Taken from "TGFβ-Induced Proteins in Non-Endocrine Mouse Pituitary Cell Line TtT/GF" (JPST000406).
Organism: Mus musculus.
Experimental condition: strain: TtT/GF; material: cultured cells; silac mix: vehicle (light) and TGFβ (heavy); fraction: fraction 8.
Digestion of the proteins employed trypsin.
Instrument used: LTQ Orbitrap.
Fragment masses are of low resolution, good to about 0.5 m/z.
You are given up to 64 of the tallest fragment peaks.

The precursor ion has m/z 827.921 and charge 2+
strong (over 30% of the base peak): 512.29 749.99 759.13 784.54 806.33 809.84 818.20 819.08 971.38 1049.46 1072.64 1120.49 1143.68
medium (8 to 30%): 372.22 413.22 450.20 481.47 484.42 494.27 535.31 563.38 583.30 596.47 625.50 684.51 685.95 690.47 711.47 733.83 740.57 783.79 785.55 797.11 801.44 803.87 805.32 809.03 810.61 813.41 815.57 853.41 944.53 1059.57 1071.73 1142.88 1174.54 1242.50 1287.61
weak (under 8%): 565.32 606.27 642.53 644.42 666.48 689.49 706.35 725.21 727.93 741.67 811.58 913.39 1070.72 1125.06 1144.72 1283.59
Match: STSHVATFLDDLSQK(+6.02)
Estimated confidence: 99%
Not ruled out: none in contention
Species: Mus musculus
Peak labels: 413.22 b4, 481.47 y4, 484.42 a5, 494.27 b5-H2O, 512.29 b5, 565.32 b6-H2O, 583.30 b6, 596.47 y5, 644.42 b12 2+, 666.48 b7-H2O, 684.51 b7, 690.47 y12 2+, 711.47 y6, 784.54 y14 2+, 813.41 b8-H2O, 819.08 p-H2O 2+, 944.53 b9, 971.38 y8, 1059.57 b10, 1072.64 y9, 1143.68 y10, 1144.72 y10 13C, 1174.54 b11, 1242.50 y11, 1287.61 b12